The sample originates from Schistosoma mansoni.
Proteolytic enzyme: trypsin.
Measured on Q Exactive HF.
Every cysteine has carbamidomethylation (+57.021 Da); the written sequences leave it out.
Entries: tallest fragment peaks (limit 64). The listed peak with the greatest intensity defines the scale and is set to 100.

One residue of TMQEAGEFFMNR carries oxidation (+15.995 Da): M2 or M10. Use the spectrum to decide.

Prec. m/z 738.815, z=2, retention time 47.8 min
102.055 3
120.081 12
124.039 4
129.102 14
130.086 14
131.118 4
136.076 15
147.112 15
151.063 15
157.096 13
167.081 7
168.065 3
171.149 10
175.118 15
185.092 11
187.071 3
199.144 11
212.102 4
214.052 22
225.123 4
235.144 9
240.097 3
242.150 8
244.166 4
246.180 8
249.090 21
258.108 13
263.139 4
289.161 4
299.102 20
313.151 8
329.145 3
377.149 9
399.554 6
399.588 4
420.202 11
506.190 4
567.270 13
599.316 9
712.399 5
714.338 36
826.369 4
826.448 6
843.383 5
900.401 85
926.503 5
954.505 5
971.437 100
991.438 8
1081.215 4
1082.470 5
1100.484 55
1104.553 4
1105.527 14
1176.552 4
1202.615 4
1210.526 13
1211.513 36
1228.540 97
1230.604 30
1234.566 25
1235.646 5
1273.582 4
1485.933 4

M2, not M10, is consistent with y(7) at 900.401, y(8) at 971.437 and y(10) at 1228.540. M2 carries the modification: TM[Oxidation]QEAGEFFMNR.

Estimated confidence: 99%
Identified fragments: 175.118 [y(1) +R]; 289.161 [y(2) +N]; 420.202 [y(3) +M]; 567.270 [y(4) +F]; 714.338 [y(5) +F]; 843.383 [y(6) +E]; 900.401 [y(7) +G]; 971.437 [y(8) +A]; 1100.484 [y(9) +E]; 1228.540 [y(10) +Q]; 249.090 [b(2) +TM[Oxidation]]; 377.149 [b(3) +Q]; 506.190 [b(4) +E]; 1082.470 [y(9)-H2O]; 1210.526 [y(10)-H2O]; 1211.513 [y(10)-NH3]; 185.092 [b(2)-CH4SO]; 313.151 [b(3)-CH4SO]; 187.071 [internal GE]; 240.097 [internal QE-H2O]; 258.108 [internal QE]; 329.145 [internal QEA]; 102.055 [immonium E]; 120.081 [immonium F]